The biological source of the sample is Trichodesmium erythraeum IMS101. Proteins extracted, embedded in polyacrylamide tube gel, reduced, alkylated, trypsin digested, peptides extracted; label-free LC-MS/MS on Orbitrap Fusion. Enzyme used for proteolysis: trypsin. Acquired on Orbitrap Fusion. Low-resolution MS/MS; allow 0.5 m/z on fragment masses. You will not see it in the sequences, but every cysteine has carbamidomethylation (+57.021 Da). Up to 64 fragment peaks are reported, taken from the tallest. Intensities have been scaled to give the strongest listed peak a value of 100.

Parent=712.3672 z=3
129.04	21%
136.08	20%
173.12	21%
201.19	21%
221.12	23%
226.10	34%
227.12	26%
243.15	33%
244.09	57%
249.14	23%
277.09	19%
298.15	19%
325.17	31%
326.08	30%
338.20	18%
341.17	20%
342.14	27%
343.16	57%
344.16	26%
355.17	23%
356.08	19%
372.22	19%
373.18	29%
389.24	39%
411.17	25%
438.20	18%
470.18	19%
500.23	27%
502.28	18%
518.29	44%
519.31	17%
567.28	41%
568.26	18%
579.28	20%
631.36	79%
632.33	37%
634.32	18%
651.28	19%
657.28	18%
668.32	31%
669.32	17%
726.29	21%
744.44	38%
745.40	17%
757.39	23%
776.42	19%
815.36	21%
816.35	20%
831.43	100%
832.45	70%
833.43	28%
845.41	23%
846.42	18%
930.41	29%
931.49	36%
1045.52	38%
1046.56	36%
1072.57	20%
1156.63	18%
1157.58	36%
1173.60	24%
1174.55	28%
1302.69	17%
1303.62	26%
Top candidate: QDVLETFEQDVSILENKK (confidence 0.99)
Molecular formula: C93H151N23O34
Error: +0.2 ppm
Cleavages seen: 11 of 17
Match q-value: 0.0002
Protein: Rieske-type oxygenase (Tery_0576, Q118Q3)
Observed mass: 2134.080 Da
Order not fixed by the main ion series: Q1-D2, L4-F7, N16-K18
Peaks accounted for: {"129.04": "y_1-H2O", "226.10": "b_2-H2O", "244.09": "b_2", "325.17": "b_3-H2O", "343.16": "b_3", "372.22": "y_3-NH3", "389.24": "y_3", "438.20": "b_4-H2O", "500.23": "y_4-H2O", "518.29": "y_4", "519.31": "y_4 iso1", "567.28": "b_5-H2O", "631.36": "y_5", "632.33": "y_5 iso1", "668.32": "b_6-H2O", "744.44": "y_6", "745.40": "y_6 iso1", "815.36": "b_7-H2O", "831.43": "y_7", "930.41": "y_8", "1045.52": "y_9", "1156.63": "y_10-NH3", "1173.60": "y_10", "1302.69": "y_11"}